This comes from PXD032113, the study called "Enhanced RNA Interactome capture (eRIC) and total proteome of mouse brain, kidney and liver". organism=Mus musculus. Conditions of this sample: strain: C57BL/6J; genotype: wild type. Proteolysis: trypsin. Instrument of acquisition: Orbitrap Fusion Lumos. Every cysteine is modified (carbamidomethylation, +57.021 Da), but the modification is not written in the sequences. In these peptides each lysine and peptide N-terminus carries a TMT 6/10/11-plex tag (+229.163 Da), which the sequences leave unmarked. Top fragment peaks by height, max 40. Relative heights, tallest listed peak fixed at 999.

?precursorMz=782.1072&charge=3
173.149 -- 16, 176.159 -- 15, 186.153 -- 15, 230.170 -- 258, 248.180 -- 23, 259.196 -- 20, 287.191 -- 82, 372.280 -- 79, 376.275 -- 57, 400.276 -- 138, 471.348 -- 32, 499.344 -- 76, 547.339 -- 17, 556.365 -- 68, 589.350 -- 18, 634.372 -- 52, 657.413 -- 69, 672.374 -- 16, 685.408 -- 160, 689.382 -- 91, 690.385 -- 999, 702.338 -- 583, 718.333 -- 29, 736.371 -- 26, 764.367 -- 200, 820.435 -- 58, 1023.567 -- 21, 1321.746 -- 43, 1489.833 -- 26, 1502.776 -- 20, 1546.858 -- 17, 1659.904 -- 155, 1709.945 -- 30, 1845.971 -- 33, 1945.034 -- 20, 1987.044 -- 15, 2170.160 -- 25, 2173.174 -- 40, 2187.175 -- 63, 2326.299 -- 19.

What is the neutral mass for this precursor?
2343.300 Da, obtained as 3 × (m/z − 1.00728).

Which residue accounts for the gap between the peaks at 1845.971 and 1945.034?
They sit 99.063 apart, and that matches valine (V) (residue mass 99.068).

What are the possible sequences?
GLVGEP[Oxidation]GPAGSKGESGNK (strong, 90%)

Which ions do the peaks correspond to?
230.17 cleaved tag | 259.20 a1 | 287.19 b1 | 372.28 a2 | 376.28 y1 | 400.28 b2 | 471.35 a3 | 499.34 b3 | 547.34 y3 | 556.37 b4 | 589.35 y7^2+ | 634.37 y4 | 657.41 a5 | 685.41 b5 | 820.44 y6 | 1023.57 b9 | 1321.75 y9 | 1489.83 y11 | 1546.86 y12 | 1659.90 y13 | 1845.97 y15 | 1945.03 y16